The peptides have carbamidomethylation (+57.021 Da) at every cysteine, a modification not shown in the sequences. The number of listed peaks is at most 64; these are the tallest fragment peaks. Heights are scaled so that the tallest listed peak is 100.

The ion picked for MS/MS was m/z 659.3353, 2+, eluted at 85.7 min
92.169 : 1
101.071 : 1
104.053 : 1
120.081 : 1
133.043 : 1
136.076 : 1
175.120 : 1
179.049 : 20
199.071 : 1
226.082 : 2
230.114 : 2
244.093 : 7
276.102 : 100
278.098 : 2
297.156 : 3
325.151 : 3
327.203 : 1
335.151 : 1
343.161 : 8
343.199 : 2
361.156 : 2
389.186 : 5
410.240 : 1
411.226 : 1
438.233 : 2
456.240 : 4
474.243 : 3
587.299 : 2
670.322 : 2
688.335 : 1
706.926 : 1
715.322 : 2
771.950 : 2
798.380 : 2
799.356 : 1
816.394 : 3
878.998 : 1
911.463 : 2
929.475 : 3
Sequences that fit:
1. M(+15.99)QINDAKQPEK	0.60
Marked peaks:
929.475,y8
276.102,b2
389.186,b3
911.463,y8-H2O
456.240,y8-H2O++
343.161,int(IND)
101.071,immonium Q
104.053,immonium M

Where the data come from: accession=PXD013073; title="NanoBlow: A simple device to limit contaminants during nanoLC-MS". Sample source (organism): Mus musculus. Sample details: material: brain tryptic digest; dose: 100 ng peptide injected. The proteins were cleaved with trypsin. Which instrument and fragmentation? Q Exactive and HCD.